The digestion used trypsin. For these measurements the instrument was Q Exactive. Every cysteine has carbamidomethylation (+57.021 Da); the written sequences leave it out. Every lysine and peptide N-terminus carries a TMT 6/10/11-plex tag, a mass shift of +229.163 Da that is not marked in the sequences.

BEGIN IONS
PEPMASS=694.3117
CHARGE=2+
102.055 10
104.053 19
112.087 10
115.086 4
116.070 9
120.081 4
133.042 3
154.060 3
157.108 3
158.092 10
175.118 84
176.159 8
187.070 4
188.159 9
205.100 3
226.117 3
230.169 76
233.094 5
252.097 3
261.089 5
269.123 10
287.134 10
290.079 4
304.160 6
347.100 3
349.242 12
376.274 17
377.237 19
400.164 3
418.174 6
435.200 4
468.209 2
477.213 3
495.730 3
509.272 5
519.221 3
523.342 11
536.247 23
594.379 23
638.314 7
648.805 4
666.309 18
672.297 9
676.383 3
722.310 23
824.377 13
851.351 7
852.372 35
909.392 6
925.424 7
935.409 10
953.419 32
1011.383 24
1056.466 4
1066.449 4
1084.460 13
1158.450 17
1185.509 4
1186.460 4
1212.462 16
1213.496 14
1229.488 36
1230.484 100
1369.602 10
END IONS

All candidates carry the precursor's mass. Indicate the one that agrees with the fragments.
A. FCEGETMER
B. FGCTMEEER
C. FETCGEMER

Selected: A, FCEGETMER. b and y ions matched to peaks: 13 for A, 6 for B and 9 for C.

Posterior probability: 99%
Peak annotations:
m/z 175.118: y1
m/z 230.169: tag ion
m/z 852.372: b5
m/z 953.419: b6
m/z 1011.383: y8
m/z 536.247: y4
m/z 722.310: y6
m/z 377.237: b1
m/z 104.053: imm. M
m/z 666.309: b3
m/z 1213.496: b8
m/z 1084.460: b7
m/z 824.377: a5
m/z 349.242: a1
m/z 158.092: y1-NH3
m/z 112.087: imm. R-NH3
m/z 935.409: b6-H2O
m/z 287.134: y2-NH3
m/z 102.055: imm. E
m/z 851.351: y7
m/z 925.424: a6
m/z 638.314: a3
m/z 418.174: y3-NH3
m/z 304.160: y2
m/z 233.094: internal TM
m/z 509.272: a2
m/z 261.089: internal ME
m/z 435.200: y3
m/z 1066.449: b7-H2O
m/z 290.079: internal CE
m/z 1056.466: a7
m/z 1185.509: a8
m/z 120.081: imm. F
m/z 187.070: internal EG
m/z 133.042: imm. C(cam)
m/z 157.108: y1-H2O
m/z 347.100: internal CEG
m/z 519.221: y4-NH3
m/z 205.100: internal TM-CO